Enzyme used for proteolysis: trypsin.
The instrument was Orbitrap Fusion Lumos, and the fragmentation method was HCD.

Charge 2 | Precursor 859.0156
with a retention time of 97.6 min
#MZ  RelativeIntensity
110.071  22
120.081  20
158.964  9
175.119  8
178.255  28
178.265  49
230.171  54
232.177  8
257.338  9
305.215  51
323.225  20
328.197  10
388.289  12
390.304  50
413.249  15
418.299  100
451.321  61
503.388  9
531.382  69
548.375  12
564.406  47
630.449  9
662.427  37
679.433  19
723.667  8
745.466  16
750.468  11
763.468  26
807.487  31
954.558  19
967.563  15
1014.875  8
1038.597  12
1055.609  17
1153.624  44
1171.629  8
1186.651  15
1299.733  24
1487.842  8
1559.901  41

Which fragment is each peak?
120.08 Imm-F; 305.22 intact tag; 390.30 a1; 418.30 b1; 451.32 y1; 503.39 a2; 531.38 b2; 564.41 y2; 662.43 b3; 679.43 y3; 745.47 b4-H2O; 750.47 y4; 763.47 b4; 807.49 y5; 954.56 y6; 967.56 b6; 1038.60 b7; 1055.61 y7; 1153.62 b8; 1186.65 y8; 1299.73 y9

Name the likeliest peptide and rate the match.
[TMTpro]-LLMTFGADLK[TMTpro]
Probability: 99%